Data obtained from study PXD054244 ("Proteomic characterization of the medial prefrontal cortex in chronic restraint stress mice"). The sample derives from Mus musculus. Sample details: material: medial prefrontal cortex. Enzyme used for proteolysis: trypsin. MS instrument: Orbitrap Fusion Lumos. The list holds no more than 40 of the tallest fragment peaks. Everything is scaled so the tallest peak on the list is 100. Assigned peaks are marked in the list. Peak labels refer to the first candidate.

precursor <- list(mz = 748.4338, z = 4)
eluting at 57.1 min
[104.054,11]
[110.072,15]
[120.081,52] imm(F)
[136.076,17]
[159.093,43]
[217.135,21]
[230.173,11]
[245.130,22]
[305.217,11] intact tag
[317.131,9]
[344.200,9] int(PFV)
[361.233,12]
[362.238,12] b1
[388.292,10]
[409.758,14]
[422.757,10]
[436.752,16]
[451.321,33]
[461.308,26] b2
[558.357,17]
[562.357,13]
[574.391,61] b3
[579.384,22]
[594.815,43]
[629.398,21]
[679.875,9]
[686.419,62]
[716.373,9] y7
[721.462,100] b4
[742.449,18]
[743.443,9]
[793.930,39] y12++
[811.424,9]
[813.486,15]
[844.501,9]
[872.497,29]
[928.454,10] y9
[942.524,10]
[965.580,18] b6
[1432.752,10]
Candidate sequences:
- [+304.2071]-GVLFPFVLNLPEK[+304.2071]PDRGEQGAV (good, 90%)
Molecular formula: C126[13C]14H222N30[15N]4O37 | Theoretical neutral mass: 2989.6886 Da | Intensity explained: 39% | Cleavages seen: 8 of 21 | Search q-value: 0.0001 | Protein: Kelch repeat and BTB domain-containing protein 11 (Kbtbd11, Q8BNW9) | Protein positions: 612-633 | Residues the ladder does not order: P5-F6, V7-L10, P11-K13, P14-D15, R16-V22
Likely also present: [+304.2071]-GPVAGWMNALEAYQK[+304.2071], charge 3, m/z 748.41; its peaks: y1 451.321, b3 558.357, y2 579.384, b4 629.398, b5 686.419, y3 742.449, y4 813.486, b6 872.497, y5 942.524